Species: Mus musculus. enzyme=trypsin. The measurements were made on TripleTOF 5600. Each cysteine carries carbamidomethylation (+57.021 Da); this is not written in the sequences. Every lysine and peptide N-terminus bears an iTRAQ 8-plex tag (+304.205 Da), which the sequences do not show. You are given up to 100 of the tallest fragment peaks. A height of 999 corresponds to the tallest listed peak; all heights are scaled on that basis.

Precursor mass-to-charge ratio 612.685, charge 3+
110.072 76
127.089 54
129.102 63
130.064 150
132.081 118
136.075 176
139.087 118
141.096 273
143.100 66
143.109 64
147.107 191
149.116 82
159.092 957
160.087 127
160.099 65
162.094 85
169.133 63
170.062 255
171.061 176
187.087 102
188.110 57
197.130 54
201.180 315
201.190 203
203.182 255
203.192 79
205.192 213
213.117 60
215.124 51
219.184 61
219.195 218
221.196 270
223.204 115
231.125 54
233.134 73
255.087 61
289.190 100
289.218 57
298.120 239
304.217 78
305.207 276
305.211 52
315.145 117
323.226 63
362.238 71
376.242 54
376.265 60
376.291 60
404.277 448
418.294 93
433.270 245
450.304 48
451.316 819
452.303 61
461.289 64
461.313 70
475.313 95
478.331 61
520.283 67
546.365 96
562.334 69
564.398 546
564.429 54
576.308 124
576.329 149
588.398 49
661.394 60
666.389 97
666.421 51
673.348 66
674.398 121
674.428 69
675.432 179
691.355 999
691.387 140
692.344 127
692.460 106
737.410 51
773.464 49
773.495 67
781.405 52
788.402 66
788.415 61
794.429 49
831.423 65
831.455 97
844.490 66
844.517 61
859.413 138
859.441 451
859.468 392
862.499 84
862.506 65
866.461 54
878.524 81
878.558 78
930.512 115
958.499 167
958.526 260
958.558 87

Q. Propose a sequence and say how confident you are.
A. VGDDPAVWQLK, probability 0.99

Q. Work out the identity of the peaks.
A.
ion	m/z
y_1	451.316
y_2	564.398
y_3	692.460
y_4	878.524
b_1	404.277
b_3	576.329
b_4	691.355
b_5	788.415
b_6	859.441
b_7	958.526
y_3-NH3	675.432
b_4-H2O	673.348
a_1	376.291
a_7	930.512
imm(W)	159.092
cleaved tag	305.211

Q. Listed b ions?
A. b1, b3, b4, b5, b6 and b7.

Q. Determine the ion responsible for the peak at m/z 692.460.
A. That peak, m/z 692.460, is y_3: the last 3 residues (QLK), charge 1+.

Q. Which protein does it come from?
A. Talin-1 (Tln1, P26039), residues 2105 to 2115.